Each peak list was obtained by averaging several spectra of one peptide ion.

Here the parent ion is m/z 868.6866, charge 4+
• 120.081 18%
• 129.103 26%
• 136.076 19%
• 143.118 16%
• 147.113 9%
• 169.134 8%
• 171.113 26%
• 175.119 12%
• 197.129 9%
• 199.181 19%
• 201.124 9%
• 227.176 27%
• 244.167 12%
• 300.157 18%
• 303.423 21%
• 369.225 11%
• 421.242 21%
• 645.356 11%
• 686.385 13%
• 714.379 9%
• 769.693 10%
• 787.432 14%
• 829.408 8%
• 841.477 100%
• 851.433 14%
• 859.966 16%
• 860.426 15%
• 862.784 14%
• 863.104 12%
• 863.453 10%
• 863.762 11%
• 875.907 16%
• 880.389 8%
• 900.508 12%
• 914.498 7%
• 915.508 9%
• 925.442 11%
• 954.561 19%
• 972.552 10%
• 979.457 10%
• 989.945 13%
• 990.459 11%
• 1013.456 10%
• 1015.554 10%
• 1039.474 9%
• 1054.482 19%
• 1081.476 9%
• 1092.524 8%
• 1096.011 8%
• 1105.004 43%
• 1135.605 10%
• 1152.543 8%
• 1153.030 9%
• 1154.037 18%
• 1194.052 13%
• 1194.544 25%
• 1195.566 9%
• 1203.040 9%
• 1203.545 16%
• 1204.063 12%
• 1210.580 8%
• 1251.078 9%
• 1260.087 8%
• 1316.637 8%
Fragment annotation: 175.12 [y(1)], 645.36 [y(5)], 841.48 [y(7)], 421.24 [y(7)++], 954.56 [y(8)], 227.18 [b(2)], 1203.04 [b(23)++], 1251.08 [b(24)-NH3++], 199.18 [a(2)], 1203.55 [b(23)++ 13C], 1204.06 [b(23)++ 13C2]
Assignment: ILVC[+57.0215]GLNPHAGEGGHM[+15.9949]GTEEIDTIIPVLDELR
Est. probability: 60%

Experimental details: The sample was obtained from Escherichia coli. For these spectra the fragmentation method was HCD.